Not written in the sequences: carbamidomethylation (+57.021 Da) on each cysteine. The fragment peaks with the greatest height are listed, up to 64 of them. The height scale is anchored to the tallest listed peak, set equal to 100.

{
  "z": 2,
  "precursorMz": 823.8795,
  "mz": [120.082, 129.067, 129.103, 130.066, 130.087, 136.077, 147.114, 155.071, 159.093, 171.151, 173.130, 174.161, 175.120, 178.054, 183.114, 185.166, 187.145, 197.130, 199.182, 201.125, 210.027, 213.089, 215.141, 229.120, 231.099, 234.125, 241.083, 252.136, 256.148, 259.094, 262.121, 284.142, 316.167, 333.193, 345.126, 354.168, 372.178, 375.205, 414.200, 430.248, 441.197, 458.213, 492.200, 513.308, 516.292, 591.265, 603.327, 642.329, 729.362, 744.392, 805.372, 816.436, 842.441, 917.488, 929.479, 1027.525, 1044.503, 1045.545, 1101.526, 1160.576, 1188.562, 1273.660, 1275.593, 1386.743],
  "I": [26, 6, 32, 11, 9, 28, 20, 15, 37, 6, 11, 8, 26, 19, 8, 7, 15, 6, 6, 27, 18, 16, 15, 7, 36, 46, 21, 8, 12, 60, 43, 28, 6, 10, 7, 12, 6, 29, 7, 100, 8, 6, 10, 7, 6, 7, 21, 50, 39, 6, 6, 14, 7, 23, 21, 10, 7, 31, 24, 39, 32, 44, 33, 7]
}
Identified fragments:
129.103  y1-H2O
130.087  y1-NH3
147.114  y1
159.093  imm W
173.130  internal-LS-CO
183.114  internal-LS-H2O
201.125  internal-LS
213.089  internal-PD
231.099  a2
241.083  b2-H2O
256.148  internal-PW-CO
259.094  b2
284.142  internal-PW
316.167  y2-NH3
333.193  y2
354.168  b3-H2O
372.178  b3
430.248  y3
441.197  b4-H2O
642.329  y5
729.362  y6
842.441  y7
929.479  y8
1044.503  y9
1101.526  y10
1188.562  y11
1275.593  y12
Candidate: EELSSGDSLSPDPWK (0.99)
Modified residues: none
Formula: C71H107N17O28
Precursor error: -1.6 ppm
Explained intensity: 53%
Backbone bonds with an ion: 12 of 14
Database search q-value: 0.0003
Protein match: Afadin (AFDN, P55196)
Observed mass: 1645.744 Da

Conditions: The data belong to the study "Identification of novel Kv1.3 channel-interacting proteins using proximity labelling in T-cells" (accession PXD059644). This sample is of Homo sapiens origin. Experimental condition: strain: Jurkat clone E6-1; material: cells; medium: RPMI-1640 with 10% FBS. The digesting enzyme was trypsin. MS/MS acquired on Q Exactive. These are deconvoluted peaks, so an ion of higher charge, the precursor included, can appear at its 1+ m/z.